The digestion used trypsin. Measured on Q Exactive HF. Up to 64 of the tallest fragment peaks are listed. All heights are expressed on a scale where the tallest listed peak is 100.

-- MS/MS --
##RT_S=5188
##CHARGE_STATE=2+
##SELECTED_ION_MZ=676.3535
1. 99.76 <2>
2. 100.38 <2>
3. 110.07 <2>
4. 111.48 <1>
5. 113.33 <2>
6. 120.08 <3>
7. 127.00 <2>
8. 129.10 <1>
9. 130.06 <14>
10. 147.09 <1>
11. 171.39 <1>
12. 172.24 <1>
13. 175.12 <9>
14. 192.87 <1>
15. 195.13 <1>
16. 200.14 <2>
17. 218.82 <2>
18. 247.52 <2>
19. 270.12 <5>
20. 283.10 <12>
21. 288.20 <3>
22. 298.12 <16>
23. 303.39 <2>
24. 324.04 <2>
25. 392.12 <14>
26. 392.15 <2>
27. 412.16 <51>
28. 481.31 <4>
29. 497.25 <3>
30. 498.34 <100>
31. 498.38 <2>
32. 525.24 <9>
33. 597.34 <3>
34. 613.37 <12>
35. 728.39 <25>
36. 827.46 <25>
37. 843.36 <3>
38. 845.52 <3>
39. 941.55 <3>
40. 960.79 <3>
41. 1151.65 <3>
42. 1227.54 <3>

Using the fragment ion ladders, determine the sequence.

The precursor sits at m/z 676.3535 with charge 2+, so the neutral mass is 1350.692 Da.

y series from the C-terminal end, starting value H2O + H+ (19.018):
y1 175.12: +156.10 = R
y2 288.20: +113.08 = L/I
y4 498.34: +210.14 = a gap, perhaps L/I + P
y5 613.37: +115.03 = D
y6 728.39: +115.02 = D
y7 827.46: +99.07 = V
Delta mass, final y ion to intact peptide (MH+): 524.24 = a stretch of undetermined residues

b series | from N-terminus | start H+ (1.007):
b 298.12: +297.11 = a stretch of undetermined residues
b 412.16: +114.04 = N
b 525.24: +113.08 = L/I

Partial sequence: {297.11}NLVDD{210.14}LR. Any L could be I.

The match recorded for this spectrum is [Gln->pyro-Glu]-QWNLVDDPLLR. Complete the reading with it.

297.11: [Gln->pyro-Glu]-QW, 297.111 by calculation
210.14: PL, 210.137 by calculation
Total: 1350.693 Da calculated, 1350.692 Da from the precursor.

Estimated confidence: confident
Peak identities: y4 498.34, b3 412.16, y6 728.39, y7 827.46, b2 298.12, y5 613.37, y1 175.12, b4 525.24, a2 270.12, y4-NH3 481.31, a4 497.25, y2 288.20